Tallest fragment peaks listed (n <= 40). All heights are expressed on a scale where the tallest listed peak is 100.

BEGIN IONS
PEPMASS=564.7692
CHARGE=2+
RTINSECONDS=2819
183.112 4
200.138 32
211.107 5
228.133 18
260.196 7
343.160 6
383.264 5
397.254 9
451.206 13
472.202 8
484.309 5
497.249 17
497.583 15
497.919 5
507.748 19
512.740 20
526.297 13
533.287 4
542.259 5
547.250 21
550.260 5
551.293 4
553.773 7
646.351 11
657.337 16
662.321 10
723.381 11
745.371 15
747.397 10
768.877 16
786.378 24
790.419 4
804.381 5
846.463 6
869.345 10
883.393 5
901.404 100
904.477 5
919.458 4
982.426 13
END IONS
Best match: NLDEMEHIK
Est. probability: 99%
Mods: none | Monoisotopic mass: 1127.5281 Da | Mass error: -3.8 ppm | Backbone bonds with an ion: 8 of 8 | Order not fixed by the main ion series: none
Peak labels: 200.138: a_2; 211.107: b_2-NH3; 228.133: b_2; 260.196: y_2; 343.160: b_3; 397.254: y_3; 451.206: y_7²⁺; 472.202: b_4; 507.748: y_8²⁺; 526.297: y_4; 657.337: y_5; 786.378: y_6; 869.345: b_7; 883.393: y_7-H2O; 901.404: y_7; 982.426: b_8

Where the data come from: Proteolysis: trypsin. Spectra from LTQ Orbitrap Velos, fragmentation method CID.